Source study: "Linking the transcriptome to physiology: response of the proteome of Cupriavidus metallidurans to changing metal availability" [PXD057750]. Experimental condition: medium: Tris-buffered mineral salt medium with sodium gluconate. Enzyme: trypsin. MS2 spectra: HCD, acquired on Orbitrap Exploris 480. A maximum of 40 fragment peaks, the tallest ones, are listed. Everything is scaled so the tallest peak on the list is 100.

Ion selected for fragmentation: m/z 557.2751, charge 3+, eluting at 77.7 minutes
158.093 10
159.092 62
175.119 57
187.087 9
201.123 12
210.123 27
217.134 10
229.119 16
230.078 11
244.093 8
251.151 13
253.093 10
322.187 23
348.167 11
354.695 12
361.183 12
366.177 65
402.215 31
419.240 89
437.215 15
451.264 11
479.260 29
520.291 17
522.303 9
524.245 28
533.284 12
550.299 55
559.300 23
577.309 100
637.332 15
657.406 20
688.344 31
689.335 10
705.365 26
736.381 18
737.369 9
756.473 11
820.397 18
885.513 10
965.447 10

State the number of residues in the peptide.
14 residues.

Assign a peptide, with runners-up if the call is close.
LDHLAWNDQGTPFR (very strong)

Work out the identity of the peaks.
158.093 y1-NH3; 159.092 W immonium; 175.119 y1; 201.123 a2; 210.123 y3(2+); 229.119 b2; 230.078 internal ND; 244.093 internal DQ; 251.151 internal HL; 253.093 internal DH; 322.187 y2; 348.167 b3-H2O; 366.177 b3; 402.215 y3-NH3; 419.240 y3; 437.215 internal DHLA; 451.264 a4; 479.260 b4; 520.291 y4; 522.303 a5; 550.299 b5; 559.300 y5-H2O; 577.309 y5; 688.344 y6-NH3; 705.365 y6; 736.381 b6; 820.397 y7; 965.447 b8

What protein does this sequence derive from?
Glucans biosynthesis protein G (mdoG, Q1LG62), residues 80 to 93.